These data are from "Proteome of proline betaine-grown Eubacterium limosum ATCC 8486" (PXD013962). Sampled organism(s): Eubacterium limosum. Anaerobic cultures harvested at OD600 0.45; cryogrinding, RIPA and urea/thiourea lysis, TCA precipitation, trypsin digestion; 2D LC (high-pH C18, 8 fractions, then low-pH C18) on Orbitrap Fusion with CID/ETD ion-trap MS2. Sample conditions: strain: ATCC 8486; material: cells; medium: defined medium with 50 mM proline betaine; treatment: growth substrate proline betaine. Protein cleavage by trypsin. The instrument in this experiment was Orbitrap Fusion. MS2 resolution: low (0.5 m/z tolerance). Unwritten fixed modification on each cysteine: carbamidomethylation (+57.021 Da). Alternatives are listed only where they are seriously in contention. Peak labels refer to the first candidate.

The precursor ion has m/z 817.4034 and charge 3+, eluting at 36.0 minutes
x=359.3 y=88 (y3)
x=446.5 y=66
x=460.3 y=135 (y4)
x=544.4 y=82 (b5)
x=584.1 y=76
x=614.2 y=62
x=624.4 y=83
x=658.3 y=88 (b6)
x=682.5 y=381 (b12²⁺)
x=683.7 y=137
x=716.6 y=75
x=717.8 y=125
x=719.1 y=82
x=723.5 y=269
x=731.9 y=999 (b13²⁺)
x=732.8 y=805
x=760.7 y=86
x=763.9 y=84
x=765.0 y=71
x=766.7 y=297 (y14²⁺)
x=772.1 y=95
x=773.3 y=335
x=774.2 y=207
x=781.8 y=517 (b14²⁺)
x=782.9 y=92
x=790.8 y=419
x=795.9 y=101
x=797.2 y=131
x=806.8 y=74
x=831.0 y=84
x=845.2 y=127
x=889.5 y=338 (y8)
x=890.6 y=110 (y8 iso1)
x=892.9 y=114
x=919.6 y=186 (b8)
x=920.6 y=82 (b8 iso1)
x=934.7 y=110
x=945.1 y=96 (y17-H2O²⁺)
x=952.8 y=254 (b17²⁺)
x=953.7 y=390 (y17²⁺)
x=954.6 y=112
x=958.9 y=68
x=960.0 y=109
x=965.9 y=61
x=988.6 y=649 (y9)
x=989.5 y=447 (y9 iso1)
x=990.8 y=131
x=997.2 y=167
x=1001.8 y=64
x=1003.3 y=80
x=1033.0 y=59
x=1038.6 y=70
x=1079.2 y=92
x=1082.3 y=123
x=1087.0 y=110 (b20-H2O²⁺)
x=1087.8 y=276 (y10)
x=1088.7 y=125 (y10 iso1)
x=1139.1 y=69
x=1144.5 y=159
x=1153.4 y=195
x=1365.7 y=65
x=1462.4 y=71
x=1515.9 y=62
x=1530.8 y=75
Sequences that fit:
* GVNCINNFTDNNVVDNLSTVLK [90%]
Elemental formula: C103H168N30O37S; Calculated mass: 2449.1907 Da; Error: -1.0 ppm; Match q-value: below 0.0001